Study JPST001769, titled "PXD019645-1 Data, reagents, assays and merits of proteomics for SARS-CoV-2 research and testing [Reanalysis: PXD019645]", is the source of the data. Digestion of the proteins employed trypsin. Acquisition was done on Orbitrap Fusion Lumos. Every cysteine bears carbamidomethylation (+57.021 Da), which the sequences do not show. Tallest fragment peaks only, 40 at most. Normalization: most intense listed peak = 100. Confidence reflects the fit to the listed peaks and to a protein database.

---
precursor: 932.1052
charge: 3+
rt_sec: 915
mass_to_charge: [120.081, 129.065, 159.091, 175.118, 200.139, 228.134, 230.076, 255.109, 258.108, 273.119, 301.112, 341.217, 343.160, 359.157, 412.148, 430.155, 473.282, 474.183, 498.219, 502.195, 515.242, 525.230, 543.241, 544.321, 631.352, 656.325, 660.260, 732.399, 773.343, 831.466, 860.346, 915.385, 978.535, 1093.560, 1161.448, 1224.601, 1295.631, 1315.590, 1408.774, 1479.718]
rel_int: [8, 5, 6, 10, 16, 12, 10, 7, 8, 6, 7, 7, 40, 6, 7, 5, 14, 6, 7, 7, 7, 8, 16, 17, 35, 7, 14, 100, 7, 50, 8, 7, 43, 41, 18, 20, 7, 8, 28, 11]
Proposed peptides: {"GDGAELIWDKDDPSAMDFVTSAANLR": "99%"}
Formula: C120H184N32O43S; Monoisotopic mass: 2793.2916 Da; Precursor mass error: +0.8 ppm; Bonds covered: 16 of 25; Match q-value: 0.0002; Order not fixed by the main ion series: G1-G3, W8-D12, P13-S14, A23-L25
Annotation:
  120.081 immonium F
  129.065 int(GA)
  159.091 immonium W
  175.118 y1
  200.139 int(NL-CO)
  228.134 int(NL)
  230.076 b3
  258.108 int(GAE)
  273.119 a4
  301.112 b4
  359.157 int(DKD)
  412.148 b5-H2O
  430.155 b5
  473.282 y4
  474.183 int(DKDD)
  502.195 int(PSAMD)
  515.242 a6
  525.230 b6-H2O
  543.241 b6
  544.321 y5
  631.352 y6
  656.325 b7
  732.399 y7
  831.466 y8
  978.535 y9
  1093.560 y10
  1224.601 y11
  1295.631 y12
  1315.590 b12
  1479.718 y14